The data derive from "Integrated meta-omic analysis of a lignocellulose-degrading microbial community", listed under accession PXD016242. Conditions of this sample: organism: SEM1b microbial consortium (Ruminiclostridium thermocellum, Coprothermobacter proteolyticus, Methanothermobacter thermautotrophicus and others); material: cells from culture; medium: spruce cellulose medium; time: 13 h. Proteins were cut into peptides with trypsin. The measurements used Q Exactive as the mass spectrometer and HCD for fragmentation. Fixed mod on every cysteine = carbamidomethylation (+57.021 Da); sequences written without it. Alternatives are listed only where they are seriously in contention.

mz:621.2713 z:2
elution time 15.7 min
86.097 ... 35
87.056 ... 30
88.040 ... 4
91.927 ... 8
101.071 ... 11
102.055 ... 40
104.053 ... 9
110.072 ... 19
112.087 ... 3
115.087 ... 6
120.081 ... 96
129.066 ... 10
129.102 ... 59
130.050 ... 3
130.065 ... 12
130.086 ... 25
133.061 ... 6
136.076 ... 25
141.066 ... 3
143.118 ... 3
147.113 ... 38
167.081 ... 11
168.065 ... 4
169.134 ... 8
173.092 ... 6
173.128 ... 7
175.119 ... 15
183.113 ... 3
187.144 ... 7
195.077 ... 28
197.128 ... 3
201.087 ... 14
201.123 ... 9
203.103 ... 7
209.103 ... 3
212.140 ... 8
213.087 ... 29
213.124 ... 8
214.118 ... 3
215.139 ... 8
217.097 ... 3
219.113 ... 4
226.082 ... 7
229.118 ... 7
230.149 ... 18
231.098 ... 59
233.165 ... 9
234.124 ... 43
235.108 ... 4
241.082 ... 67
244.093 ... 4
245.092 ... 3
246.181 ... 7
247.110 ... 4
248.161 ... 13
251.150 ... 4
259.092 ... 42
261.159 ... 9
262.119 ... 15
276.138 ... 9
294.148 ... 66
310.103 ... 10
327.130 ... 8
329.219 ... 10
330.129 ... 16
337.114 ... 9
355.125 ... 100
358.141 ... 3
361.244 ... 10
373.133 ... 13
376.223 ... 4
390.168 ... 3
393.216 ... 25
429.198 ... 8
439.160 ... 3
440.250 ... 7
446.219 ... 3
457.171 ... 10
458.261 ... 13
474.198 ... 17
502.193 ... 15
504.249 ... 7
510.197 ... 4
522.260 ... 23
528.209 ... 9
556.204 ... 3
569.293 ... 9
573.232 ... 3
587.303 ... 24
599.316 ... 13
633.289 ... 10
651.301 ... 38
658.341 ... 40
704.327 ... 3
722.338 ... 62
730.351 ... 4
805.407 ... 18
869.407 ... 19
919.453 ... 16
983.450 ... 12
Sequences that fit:
- EENFAEEVM[Oxidation]K	99%
Modified residues: oxidation on M9 | Molecular formula: C52H80N12O21S | Calculated mass: 1240.5282 Da | Bonds covered: 8 of 9 | Protein match: Elongation factor Ts (tsf, A3DE58) | Protein positions: 202-211 | Order not shown by the fragments: none
Marked peaks:
* 87.056 = imm N
* 102.055 = a1
* 104.053 = imm M
* 120.081 = imm F
* 129.102 = y1-18
* 130.086 = y1-17
* 147.113 = y1
* 173.092 = AE-28 internal
* 201.087 = AE internal
* 201.123 = EV-28 internal
* 219.113 = FA internal
* 226.082 = EN-18 internal
* 229.118 = EV internal
* 230.149 = y2-64
* 231.098 = a2
* 234.124 = NF-28 internal
* 241.082 = b2-18
* 244.093 = EN internal
* 247.110 = VM[Oxidation] internal
* 259.092 = b2
* 262.119 = NF internal
* 276.138 = y2-18
* 294.148 = y2
* 329.219 = y3-64
* 330.129 = AEE internal
* 355.125 = b3-18
* 373.133 = b3
* 393.216 = y3
* 429.198 = AEEV internal
* 458.261 = y4-64
* 502.193 = b4-18
* 504.249 = y4-18
* 522.260 = y4
* 573.232 = b5-18
* 587.303 = y5-64
* 633.289 = y5-18
* 651.301 = y5
* 658.341 = y6-64
* 704.327 = y6-18
* 722.338 = y6
* 805.407 = y7-64
* 869.407 = y7
* 919.453 = y8-64
* 983.450 = y8